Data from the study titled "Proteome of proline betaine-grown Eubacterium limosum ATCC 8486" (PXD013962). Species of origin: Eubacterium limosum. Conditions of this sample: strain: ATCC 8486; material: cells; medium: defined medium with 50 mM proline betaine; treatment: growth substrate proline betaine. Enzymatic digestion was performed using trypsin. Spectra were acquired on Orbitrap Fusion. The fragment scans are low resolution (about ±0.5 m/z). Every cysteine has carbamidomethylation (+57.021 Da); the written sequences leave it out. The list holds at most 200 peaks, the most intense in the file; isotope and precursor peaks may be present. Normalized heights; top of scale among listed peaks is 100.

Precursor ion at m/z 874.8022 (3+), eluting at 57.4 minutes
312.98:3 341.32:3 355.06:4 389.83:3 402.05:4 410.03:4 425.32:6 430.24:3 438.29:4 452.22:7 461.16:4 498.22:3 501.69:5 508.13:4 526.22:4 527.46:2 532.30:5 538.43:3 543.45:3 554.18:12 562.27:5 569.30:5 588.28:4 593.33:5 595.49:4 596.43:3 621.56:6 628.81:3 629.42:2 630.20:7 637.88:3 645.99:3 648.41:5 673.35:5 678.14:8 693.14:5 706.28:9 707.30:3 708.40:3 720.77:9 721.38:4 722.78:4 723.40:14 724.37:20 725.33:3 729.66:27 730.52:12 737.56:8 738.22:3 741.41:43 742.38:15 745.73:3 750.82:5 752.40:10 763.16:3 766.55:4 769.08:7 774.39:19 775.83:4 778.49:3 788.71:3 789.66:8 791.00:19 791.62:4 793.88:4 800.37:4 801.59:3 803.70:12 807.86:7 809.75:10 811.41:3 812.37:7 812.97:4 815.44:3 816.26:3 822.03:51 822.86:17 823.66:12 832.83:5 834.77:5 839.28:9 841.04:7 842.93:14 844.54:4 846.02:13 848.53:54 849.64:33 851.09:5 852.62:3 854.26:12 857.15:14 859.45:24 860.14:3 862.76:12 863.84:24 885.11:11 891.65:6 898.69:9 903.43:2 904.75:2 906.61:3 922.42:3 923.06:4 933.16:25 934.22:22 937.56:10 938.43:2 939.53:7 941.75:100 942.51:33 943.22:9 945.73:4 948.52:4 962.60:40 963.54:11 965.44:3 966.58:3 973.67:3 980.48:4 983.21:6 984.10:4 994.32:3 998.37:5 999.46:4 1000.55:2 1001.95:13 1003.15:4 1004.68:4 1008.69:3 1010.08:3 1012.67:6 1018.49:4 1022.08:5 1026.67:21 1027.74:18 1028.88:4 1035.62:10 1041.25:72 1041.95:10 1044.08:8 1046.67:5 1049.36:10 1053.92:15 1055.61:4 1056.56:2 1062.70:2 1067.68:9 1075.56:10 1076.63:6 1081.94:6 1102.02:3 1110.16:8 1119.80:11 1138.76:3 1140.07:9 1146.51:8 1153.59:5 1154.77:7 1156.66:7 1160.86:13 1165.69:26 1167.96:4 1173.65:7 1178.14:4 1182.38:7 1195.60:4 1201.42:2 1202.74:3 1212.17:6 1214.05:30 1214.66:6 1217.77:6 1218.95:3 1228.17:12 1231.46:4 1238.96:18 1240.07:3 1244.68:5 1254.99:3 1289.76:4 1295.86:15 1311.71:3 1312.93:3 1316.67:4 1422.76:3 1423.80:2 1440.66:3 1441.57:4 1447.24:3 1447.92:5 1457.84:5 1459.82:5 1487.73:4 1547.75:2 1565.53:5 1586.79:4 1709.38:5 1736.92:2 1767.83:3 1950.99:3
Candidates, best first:
1. QSAVNAGIPVEVPALTLNNLCGSGLK, probability 0.90
Theoretical neutral mass: 2621.3847 Da
Precursor error: +0.0 ppm
Explained intensity: 32%
Source protein: Acetyl-CoA acetyltransferase (B2M23_01195, A0AAC9QRC8)
Position in protein: 69-94
Species: Eubacterium limosum
Precursor neutral mass: 2621.385 Da
Order not shown by the fragments: Q1-A6, G7-I8, P9-V10, E11-V12, P13-A14, L15-T16, N19-L20, C21-K26
Peak identities: 723.40: b8-18, 724.37: b8-17 or b15(2+), 729.66: y14(2+), 741.41: b8, 742.38: b8 isotope, 774.39: b16(2+), 822.03: b17-18(2+), 848.53: y8, 849.64: y8 isotope, 937.56: b10, 938.43: b10 isotope, 941.75: y18(2+), 962.60: y9, 963.54: y9 isotope, 1001.95: b20(2+), 1026.67: y20(2+), 1075.56: y10, 1076.63: y10 isotope, 1110.16: b22(2+) or y22-18(2+), 1165.69: b12, 1238.96: b25(2+) or y25-18(2+), 1289.76: y12, 1457.84: y14